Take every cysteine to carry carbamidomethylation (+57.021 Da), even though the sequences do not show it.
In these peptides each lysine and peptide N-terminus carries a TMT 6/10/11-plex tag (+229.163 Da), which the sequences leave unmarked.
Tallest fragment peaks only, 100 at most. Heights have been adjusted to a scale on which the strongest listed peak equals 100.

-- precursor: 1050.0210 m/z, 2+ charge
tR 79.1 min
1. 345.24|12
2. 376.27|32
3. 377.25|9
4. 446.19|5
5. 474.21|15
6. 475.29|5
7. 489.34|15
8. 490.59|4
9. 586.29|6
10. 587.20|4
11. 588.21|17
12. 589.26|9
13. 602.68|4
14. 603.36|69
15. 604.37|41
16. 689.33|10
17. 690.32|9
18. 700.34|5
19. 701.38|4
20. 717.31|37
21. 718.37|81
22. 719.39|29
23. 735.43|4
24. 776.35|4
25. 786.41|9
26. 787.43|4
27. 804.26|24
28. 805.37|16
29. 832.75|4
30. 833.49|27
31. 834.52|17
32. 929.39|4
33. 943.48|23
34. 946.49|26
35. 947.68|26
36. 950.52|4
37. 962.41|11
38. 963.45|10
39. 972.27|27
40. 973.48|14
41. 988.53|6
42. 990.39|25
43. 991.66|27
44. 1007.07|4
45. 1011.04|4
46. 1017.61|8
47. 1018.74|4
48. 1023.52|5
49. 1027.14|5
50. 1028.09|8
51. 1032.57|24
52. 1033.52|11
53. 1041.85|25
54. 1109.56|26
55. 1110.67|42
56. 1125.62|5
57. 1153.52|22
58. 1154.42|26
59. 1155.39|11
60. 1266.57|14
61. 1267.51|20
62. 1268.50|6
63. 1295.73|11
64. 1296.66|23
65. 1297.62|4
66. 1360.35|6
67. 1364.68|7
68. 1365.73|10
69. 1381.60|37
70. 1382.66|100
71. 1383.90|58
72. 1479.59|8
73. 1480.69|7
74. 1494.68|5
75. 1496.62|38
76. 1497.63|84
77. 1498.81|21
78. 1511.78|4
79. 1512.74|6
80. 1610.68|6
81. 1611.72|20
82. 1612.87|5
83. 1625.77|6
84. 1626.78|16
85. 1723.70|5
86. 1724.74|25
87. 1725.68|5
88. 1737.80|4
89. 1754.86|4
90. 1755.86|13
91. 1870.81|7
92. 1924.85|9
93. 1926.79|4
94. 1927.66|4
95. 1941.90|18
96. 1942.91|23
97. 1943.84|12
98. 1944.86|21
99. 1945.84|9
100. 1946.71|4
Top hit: DENESWYLDDNIK (0.99)
Modified residues: only the fixed ones | Elemental formula: C87[13C]8H141N19[15N]2O32 | Calculated mass: 2098.0261 Da | Share of listed intensity explained: 48% | Organism: Homo sapiens | Precursor neutral mass: 2098.027 Da | Peptide ends: one end was not made by the enzyme | Order not fixed by the main ion series: none
Assignments:
1382.66	y9
718.37	y4
603.36	y3
1496.62	b10
717.31	b4
1381.60	b9
376.27	y1
719.39	y4 13C
833.49	y5
946.49	y6
1109.56	y7
990.39	b6
804.26	b5
1153.52	b7
588.21	b3
834.52	y5 13C
489.34	y2
474.21	b2
1266.57	b8
345.24	b1
1295.73	y8
962.41	a6
689.33	a4
1365.73	y9-NH3
786.41	b5-H2O
377.25	y1 13C
1479.59	b10-NH3
1480.69	b10-NH3 13C
1610.68	b11
1625.77	y11
586.29	y3-NH3
446.19	a2
475.29	b2 13C
1723.70	b12
1494.68	y10-NH3
1737.80	y12-NH3
929.39	y6-NH3
776.35	a5
1511.78	y10
1754.86	y12

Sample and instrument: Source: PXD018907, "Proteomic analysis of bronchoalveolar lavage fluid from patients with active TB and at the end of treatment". This one is from Homo sapiens. Conditions of this sample: material: bronchoalveolar lavage fluid supernatant; mixed groups: active TB pretreatment and end of treatment in one TMT set; extract: albumin and IgG depleted, C18 StageTip fractionated peptides; fraction: fraction 2. Protease: trypsin. Spectra were recorded on Orbitrap Fusion Lumos using CID fragmentation. Fragment masses are of low resolution, good to about 0.5 m/z.